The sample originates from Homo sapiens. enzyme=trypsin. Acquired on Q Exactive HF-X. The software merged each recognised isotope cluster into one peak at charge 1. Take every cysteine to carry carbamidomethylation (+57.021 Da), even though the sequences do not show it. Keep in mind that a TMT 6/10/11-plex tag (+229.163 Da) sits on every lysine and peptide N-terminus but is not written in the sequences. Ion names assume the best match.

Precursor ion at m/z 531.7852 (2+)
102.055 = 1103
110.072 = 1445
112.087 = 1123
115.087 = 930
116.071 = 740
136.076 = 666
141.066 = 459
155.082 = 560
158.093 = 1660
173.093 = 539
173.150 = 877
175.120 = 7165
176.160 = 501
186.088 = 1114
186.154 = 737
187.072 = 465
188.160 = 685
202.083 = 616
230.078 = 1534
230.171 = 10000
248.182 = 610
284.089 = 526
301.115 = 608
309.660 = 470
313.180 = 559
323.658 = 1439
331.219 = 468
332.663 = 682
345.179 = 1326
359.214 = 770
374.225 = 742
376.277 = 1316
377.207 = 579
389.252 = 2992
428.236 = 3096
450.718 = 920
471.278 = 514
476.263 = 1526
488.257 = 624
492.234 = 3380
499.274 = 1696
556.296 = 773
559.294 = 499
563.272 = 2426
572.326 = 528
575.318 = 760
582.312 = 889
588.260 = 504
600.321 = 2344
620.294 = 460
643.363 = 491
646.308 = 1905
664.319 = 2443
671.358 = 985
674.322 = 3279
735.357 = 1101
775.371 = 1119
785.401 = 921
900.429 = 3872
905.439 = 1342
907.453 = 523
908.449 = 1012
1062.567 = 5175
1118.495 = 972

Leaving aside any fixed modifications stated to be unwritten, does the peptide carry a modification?
No modifications to list.

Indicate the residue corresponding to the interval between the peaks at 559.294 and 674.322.
A residue mass of 115.027, that of aspartate (D), matches the observed gap of 115.028.

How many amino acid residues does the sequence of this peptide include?
Its length is 7 residues.

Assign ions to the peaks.
175.120 [y1], 389.252 [y3], 575.318 [y5], 359.214 [b1], 488.257 [b2], 559.294 [b3], 674.322 [b4], 775.371 [b5], 158.093 [y1-NH3], 331.219 [a1], 1062.567 [precursor], 102.055 [immonium E], 112.087 [immonium R-NH3], 230.171 [tag ion]

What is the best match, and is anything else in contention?
1. EEADTLR, probability 95%